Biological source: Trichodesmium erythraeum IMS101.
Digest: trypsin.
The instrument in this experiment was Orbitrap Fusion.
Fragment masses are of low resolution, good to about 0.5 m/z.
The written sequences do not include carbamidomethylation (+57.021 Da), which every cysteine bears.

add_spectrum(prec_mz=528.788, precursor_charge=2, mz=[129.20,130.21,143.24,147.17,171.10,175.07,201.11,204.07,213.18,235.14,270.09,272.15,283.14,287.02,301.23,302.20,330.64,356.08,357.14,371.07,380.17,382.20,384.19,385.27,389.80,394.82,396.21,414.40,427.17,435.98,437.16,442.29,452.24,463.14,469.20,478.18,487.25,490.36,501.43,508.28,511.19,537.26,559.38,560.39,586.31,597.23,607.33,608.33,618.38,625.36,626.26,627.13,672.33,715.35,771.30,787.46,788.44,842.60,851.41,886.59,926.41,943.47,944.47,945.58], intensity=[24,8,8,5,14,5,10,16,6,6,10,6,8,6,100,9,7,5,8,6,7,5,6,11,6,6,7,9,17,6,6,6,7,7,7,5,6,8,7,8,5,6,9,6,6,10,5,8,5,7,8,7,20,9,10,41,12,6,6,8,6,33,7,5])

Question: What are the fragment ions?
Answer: 301.23 y3, 787.46 y8, 943.47 y10, 129.20 y1-H2O, 672.33 y7, 204.07 y2, 171.10 b2, 788.44 y8 13C, 385.27 b4, 270.09 b3, 597.23 y6-H2O, 414.40 y4, 357.14 a4, 283.14 y3-H2O, 626.26 b7-NH3, 143.24 a2, 886.59 y9, 396.21 y4-H2O, 944.47 y10 13C, 625.36 b7-H2O, 501.43 y5, 926.41 y10-NH3, 442.29 b5, 147.17 y1

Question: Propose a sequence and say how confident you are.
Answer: IGVDGNSLPGK
P(correct): 99%
Next best: none

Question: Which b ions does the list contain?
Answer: b2, b3, b4 and b5.